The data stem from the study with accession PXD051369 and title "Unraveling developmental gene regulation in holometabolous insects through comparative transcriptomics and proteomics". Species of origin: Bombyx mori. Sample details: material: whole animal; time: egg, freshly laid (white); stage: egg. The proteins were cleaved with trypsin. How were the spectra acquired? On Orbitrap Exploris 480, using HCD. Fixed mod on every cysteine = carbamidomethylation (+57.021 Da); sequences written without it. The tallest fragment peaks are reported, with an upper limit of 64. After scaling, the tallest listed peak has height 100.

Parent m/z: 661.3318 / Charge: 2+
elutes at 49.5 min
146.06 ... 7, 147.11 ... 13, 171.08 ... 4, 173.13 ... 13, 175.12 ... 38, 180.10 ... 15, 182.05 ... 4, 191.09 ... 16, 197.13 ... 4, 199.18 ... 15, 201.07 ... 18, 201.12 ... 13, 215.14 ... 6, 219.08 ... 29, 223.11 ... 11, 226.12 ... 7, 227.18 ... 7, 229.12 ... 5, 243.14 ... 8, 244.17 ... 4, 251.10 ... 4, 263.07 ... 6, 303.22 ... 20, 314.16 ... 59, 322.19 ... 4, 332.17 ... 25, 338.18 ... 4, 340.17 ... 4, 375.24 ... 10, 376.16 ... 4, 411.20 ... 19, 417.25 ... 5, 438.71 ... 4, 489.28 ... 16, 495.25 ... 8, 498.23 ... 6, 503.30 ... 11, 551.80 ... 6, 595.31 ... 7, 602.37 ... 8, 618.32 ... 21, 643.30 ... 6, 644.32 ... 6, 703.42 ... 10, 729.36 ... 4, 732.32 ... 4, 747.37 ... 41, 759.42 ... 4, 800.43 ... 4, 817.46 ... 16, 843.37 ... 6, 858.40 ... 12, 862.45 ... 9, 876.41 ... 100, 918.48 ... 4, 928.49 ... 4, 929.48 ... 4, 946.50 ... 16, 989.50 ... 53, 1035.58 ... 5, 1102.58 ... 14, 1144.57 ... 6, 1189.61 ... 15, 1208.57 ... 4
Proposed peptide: IDM(ox)ENTVQSLR
Assignment confidence: 0.90
Modified residues: oxidation on M3
Chemical formula: C53H92N16O21S
Theoretical neutral mass: 1320.6344 Da
Precursor mass error: +11.1 ppm
Share of listed intensity explained: 18%
Cleavages seen: 9 of 10
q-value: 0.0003
Protein match: Lamin Dm0 (101743323, A0A8R1WPW6)
Taxon: Bombyx mori
Order taken from the database: S9-L10
Fragment annotation: 175.12 -> y1, 817.46 -> y7, 946.50 -> y8, 201.12 -> a2, 503.30 -> y4, 703.42 -> y6, 375.24 -> y3, 602.37 -> y5, 1144.57 -> y10-CH4SO, 229.12 -> b2, 1208.57 -> y10, 376.16 -> b3, 929.48 -> y8-NH3, 928.49 -> y8-H2O, 800.43 -> y7-NH3
Further peaks fit a co-eluting peptide: MSLIEEEGEKR (2+), giving 219.08 -> b2, 303.22 -> y2, 332.17 -> b3, 489.28 -> y4, 618.32 -> y5, 747.37 -> y6, 876.41 -> y7, 989.50 -> y8, 1102.58 -> y9